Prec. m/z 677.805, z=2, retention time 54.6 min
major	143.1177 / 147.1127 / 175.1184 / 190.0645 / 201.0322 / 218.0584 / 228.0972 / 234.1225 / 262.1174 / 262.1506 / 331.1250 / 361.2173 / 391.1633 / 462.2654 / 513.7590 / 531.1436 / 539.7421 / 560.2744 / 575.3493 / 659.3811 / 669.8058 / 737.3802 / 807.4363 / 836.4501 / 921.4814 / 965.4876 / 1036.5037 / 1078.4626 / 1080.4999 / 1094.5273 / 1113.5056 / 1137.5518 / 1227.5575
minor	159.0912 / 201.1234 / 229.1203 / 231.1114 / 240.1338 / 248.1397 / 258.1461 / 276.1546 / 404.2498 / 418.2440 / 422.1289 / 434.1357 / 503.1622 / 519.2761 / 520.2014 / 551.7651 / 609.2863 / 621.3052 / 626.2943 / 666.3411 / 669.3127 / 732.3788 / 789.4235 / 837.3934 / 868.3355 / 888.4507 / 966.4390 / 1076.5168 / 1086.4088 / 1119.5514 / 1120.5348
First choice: GC[Carbamidomethyl]TDNMTLTVSR (0.99)
Modified residues: carbamidomethylation on C2
Matched intensity: 52%
Observed mass: 1353.595 Da
Order taken from the database: G1-C2, M6-T7
Fragment ions:
y1: 175.1184
y2: 262.1506
y3: 361.2173
y4: 462.2654
y5: 575.3493
y7: 807.4363
y8: 921.4814
y9: 1036.5037
y10: 1137.5518
b2: 218.0584
b4: 434.1357
y7-H2O: 789.4235
y10-H2O: 1119.5514
y10-NH3: 1120.5348
y10-H2O++: 560.2744
b5-NH3: 531.1436
a2: 190.0645
internal-TV: 201.1234
internal-TDN: 331.1250
Further peaks fit a co-eluting peptide: NFEEVAFDEKK, charge 2, m/z 678.33; its peaks: y1 147.1127, b2 262.1174, y3 404.2498, y4 519.2761, b4 520.2014, y5 666.3411, y6 737.3802, y7 836.4501, y8 965.4876, y9 1094.5273

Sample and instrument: organism=Cricetulus griseus. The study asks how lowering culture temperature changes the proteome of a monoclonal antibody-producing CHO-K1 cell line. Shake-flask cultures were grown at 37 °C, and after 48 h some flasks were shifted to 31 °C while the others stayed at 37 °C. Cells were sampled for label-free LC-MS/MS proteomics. The sample: strain: CHO-K1 (monoclonal antibody producing); material: cells; medium: SFM-II; treatment: temperature shift to 31 °C. Digested with trypsin. Run on Orbitrap Eclipse, fragmented with HCD.